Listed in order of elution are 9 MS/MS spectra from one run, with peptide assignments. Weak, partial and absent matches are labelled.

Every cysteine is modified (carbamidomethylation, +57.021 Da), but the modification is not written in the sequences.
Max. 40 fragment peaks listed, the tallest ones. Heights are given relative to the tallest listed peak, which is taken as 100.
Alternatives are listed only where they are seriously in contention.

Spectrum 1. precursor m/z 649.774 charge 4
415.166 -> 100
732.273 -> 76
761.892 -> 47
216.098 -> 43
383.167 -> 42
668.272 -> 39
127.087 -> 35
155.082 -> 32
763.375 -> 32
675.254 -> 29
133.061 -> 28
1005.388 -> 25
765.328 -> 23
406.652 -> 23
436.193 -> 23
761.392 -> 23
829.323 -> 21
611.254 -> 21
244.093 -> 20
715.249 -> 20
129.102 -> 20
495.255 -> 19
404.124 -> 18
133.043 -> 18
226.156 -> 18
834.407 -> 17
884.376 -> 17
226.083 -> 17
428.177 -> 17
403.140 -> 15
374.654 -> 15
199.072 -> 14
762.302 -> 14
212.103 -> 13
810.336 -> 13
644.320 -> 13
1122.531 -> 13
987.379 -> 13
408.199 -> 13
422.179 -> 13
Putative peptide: NECNQCKAPKPDGPGGGPGGSHM[Oxidation]GGN, 90%
Formula: C101H158N36O39S3
Backbone bonds with an ion: 7 of 25
Order not fixed by the main ion series: N1-E2, N4-A8, P9-G17, G20-G25
Peak labels: {"127.087": "internal GP-CO", "133.043": "immonium C(cam)", "133.061": "y1", "155.082": "internal GP", "212.103": "internal GPG", "216.098": "a2", "226.083": "b2-H2O", "226.156": "internal PK", "244.093": "b2", "383.167": "y9-CH4SO++", "403.140": "internal CNQ", "404.124": "b3", "406.652": "y9-NH3++", "415.166": "y9++", "436.193": "internal PGGSH", "495.255": "internal PKPDG", "611.254": "y7-CH4SO", "668.272": "y8-CH4SO", "675.254": "y7", "715.249": "y8-NH3", "732.273": "y8", "765.328": "y9-CH4SO", "829.323": "y9", "884.376": "b17++", "987.379": "b8-H2O", "1005.388": "b8"}

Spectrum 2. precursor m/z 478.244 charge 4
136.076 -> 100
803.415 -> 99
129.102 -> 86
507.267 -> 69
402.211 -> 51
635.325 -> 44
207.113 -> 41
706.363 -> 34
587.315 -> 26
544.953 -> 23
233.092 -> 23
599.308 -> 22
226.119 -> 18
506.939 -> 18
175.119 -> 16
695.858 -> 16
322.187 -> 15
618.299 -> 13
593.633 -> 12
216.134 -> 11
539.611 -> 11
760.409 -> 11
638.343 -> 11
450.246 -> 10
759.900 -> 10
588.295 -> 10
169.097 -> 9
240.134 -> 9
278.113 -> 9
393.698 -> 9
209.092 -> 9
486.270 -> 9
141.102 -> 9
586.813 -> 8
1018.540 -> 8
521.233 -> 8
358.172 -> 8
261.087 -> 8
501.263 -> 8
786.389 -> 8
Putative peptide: [Carbamyl]-AYNKDKESKPAQGQFR, 99%
Formula: C82H128N26O27
Backbone bonds with an ion: 13 of 15
Order not fixed by the main ion series: K6-E7, S8-K9
Peak labels: {"136.076": "immonium Y", "141.102": "internal PA-CO", "169.097": "internal PA", "175.119": "y1", "216.134": "internal SK", "278.113": "b2", "322.187": "y2", "358.172": "internal NKD", "393.698": "y7-NH3++", "402.211": "y7++", "450.246": "y3", "486.270": "internal NKDK", "501.263": "y9-NH3++", "506.939": "y13+++", "507.267": "y4", "521.233": "internal YNKD", "544.953": "y14+++", "599.308": "y15+++", "618.299": "y5-NH3", "635.325": "y5", "638.343": "y11++", "695.858": "y12++", "706.363": "y6", "759.900": "y13++", "760.409": "y13++ isotope", "786.389": "y7-NH3", "803.415": "y7", "1018.540": "y9"}

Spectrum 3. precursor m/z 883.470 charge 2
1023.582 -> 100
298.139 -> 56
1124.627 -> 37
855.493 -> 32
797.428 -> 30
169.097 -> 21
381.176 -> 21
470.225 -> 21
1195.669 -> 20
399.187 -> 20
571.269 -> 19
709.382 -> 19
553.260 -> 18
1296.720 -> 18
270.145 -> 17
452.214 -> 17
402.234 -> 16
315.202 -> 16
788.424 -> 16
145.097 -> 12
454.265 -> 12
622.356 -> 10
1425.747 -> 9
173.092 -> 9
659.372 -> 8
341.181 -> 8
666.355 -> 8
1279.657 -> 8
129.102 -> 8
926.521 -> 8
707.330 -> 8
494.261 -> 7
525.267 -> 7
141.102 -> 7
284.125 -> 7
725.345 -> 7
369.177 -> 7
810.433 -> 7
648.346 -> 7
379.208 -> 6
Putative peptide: TAPAETATPAPVEKSPAK, 99%
Formula: C77H128N20O27
Backbone bonds with an ion: 11 of 17
Order not fixed by the main ion series: T1-A2, P9-A10, P11-V12, E13-K14, P16-K18
Peak labels: {"129.102": "y1-H2O", "141.102": "internal AP-CO", "145.097": "a2", "169.097": "internal AP", "173.092": "b2", "270.145": "b3", "298.139": "internal PAE", "315.202": "y3", "341.181": "b4", "369.177": "internal APAE", "399.187": "internal PAET", "402.234": "y4", "452.214": "b5-H2O", "454.265": "internal PVEK", "470.225": "b5", "494.261": "internal PAPVE", "553.260": "b6-H2O", "571.269": "b6", "622.356": "internal PAPVEK", "659.372": "y6", "725.345": "b8-H2O", "788.424": "y16-H2O++", "797.428": "y16++", "855.493": "y8", "1023.582": "y10", "1124.627": "y11", "1195.669": "y12", "1296.720": "y13", "1425.747": "y14"}

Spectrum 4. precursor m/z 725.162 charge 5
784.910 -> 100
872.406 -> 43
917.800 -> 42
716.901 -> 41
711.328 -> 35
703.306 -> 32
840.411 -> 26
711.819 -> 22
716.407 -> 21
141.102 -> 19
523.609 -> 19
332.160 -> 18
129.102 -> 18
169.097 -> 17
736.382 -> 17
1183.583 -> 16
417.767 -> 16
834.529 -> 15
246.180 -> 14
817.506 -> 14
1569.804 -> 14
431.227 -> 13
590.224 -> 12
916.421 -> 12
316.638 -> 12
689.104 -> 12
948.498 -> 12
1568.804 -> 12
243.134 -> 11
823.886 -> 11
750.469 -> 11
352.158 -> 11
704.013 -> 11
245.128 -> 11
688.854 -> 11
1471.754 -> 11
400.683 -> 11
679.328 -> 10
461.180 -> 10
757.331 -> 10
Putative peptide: IECTQAPAPASEDEKVVVEPPEGEEKVEKAEVK, 60% / something unlisted, 40%
Peak labels: {"129.102": "y1-H2O", "243.134": "b2", "246.180": "y2", "461.180": "internal CTQA", "523.609": "y14+++", "703.306": "b6", "736.382": "y13++", "784.910": "y14++", "917.800": "y25+++", "948.498": "y17++", "1471.754": "y13", "1568.804": "y14", "1569.804": "y14 isotope"}

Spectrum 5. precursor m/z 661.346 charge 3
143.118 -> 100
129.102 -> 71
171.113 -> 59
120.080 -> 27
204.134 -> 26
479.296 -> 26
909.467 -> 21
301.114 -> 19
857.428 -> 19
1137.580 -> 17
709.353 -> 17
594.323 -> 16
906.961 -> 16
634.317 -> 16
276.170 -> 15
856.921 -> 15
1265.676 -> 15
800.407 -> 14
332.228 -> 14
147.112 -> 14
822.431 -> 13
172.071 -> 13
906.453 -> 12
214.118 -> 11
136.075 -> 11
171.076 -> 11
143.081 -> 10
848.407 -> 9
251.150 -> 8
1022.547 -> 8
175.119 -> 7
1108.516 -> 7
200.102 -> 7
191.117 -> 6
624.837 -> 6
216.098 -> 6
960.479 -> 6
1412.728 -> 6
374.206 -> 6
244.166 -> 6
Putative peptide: AVVNGEFKDLSLDDFKGK, 99%
Formula: C89H140N22O29
Backbone bonds with an ion: 14 of 17
Order not fixed by the main ion series: A1-V2, N4-E6
Peak labels: {"120.080": "immonium F", "129.102": "y1-H2O", "143.118": "a2", "147.112": "y1", "171.113": "b2", "172.071": "internal NG", "204.134": "y2", "214.118": "internal VN", "276.170": "internal FK", "301.114": "internal NGE", "332.228": "y3", "479.296": "y4", "594.323": "y5", "709.353": "y6", "822.431": "y7", "848.407": "y15-NH3++", "856.921": "y15++", "857.428": "y15++ isotope", "906.453": "y16++", "906.961": "y16++ isotope", "909.467": "y8", "960.479": "b9", "1022.547": "y9", "1137.580": "y10", "1265.676": "y11", "1412.728": "y12"}

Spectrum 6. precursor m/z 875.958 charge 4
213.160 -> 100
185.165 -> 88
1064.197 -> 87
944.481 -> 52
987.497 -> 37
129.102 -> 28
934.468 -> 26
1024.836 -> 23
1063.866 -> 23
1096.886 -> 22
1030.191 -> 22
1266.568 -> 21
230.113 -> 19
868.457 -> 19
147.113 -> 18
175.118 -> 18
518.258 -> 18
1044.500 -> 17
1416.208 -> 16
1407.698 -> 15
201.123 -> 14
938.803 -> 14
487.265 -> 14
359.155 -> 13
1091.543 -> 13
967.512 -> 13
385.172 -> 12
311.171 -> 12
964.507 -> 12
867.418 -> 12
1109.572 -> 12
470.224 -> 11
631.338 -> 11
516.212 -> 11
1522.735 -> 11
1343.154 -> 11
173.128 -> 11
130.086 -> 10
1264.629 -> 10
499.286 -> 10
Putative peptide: VLVTQEPEIELPREPRPNEECLQILGNAEK, 90%
Formula: C151H250N42O51S
Backbone bonds with an ion: 9 of 29
Order not fixed by the main ion series: V1-L2, P7-E14, P15-I24, G26-E29
Peak labels: {"129.102": "y1-H2O", "130.086": "y1-NH3", "147.113": "y1", "173.128": "internal VT-CO", "185.165": "a2", "201.123": "internal VT", "213.160": "b2", "230.113": "internal TQ", "359.155": "internal TQE", "518.258": "y5", "631.338": "y6", "934.468": "y16++", "944.481": "y24+++", "987.497": "y25+++", "1030.191": "y26+++", "1063.866": "y27+++", "1096.886": "y28+++", "1407.698": "y24-NH3++", "1416.208": "y24++"}

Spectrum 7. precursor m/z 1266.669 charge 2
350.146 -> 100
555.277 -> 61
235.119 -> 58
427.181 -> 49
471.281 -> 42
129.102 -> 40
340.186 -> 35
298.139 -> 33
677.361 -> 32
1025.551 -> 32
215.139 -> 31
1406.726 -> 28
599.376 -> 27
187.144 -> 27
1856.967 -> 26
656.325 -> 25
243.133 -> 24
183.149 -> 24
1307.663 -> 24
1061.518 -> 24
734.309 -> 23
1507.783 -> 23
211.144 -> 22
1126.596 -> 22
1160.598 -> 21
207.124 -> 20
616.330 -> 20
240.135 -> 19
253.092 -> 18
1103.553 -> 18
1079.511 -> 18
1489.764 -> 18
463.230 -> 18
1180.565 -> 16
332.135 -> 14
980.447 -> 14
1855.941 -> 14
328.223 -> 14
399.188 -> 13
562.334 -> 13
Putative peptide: TLLPHDPTADVFVTPAEEKPIEI, 99%
Formula: C116H182N26O37
Backbone bonds with an ion: 11 of 22
Order not fixed by the main ion series: T1-L2, P4-H5, P7-D10, P15-E18, P20-I23
Peak labels: {"187.144": "a2", "215.139": "b2", "243.133": "y2-H2O", "298.139": "internal PAE", "328.223": "b3", "340.186": "internal PIE", "350.146": "internal PHD", "399.188": "internal TPAE", "427.181": "internal PAEE", "463.230": "internal LPHD", "471.281": "y4", "555.277": "internal PAEEK", "562.334": "b5", "599.376": "y5", "677.361": "b6", "1025.551": "y9", "1061.518": "b10", "1126.596": "y10", "1160.598": "b11", "1307.663": "b12", "1406.726": "b13", "1489.764": "b14-H2O", "1507.783": "b14"}

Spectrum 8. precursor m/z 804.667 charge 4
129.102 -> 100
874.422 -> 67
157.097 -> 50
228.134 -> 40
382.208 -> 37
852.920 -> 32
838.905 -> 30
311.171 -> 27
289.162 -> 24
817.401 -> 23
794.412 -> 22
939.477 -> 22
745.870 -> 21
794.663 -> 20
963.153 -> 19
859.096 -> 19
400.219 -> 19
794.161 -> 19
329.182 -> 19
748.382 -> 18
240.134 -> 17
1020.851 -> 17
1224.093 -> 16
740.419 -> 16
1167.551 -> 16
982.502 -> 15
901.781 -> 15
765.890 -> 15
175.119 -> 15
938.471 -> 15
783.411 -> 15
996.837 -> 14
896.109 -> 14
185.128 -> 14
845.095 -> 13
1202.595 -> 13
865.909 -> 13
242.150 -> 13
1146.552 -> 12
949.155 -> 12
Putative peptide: [Acetyl]-LATALQKLEEAEKAADESERGMKVIESRA, 45% / LATALQK[Acetyl]LEEAEKAADESERGMKVIESRA, 5% / something unlisted, 50%
Same sequence; the site is what is uncertain.
Peak labels for the first candidate: {"329.182": "y6-NH3++", "1020.851": "y28+++"}

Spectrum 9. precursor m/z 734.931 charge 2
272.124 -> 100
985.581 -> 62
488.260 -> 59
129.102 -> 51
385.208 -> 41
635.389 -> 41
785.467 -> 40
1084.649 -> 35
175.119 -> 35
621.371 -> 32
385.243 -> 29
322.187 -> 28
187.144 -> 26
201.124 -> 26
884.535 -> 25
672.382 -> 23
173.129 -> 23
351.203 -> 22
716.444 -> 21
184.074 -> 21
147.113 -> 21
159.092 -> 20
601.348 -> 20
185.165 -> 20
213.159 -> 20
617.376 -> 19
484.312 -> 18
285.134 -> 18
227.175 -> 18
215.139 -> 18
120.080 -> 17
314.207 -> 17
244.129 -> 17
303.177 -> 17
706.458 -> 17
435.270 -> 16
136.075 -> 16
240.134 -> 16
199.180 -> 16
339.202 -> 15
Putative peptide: GN[Deamidated]VLVTVLAIHFGK, 99%
Formula: C69H113N17O18
Backbone bonds with an ion: 10 of 13
Order not fixed by the main ion series: G1-V3, F12-G13
Peak labels: {"120.080": "immonium F", "129.102": "y1-H2O", "147.113": "y1", "173.129": "internal VT-CO", "185.165": "internal VL-CO", "201.124": "internal VT", "213.159": "internal VL", "244.129": "a3", "272.124": "b3", "285.134": "internal HF", "314.207": "internal LVT", "322.187": "internal AIH", "351.203": "y3", "385.208": "b4", "385.243": "internal TVLA", "435.270": "internal LAIH", "488.260": "y4", "601.348": "y5", "672.382": "y6", "785.467": "y7", "884.535": "y8", "985.581": "y9", "1084.649": "y10"}

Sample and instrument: Material from Homo sapiens was analysed. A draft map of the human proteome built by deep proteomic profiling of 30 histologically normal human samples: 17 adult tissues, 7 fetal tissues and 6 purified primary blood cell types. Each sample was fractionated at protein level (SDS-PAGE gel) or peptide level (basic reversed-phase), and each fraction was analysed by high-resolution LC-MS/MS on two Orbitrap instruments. Sample conditions: clinical group: histologically normal; time: fetal; material: testis; extract: basic reversed-phase peptide fractionation; method: basic reversed-phase fractionation, LTQ Orbitrap Elite; fraction: 05. The fragmentation method was HCD.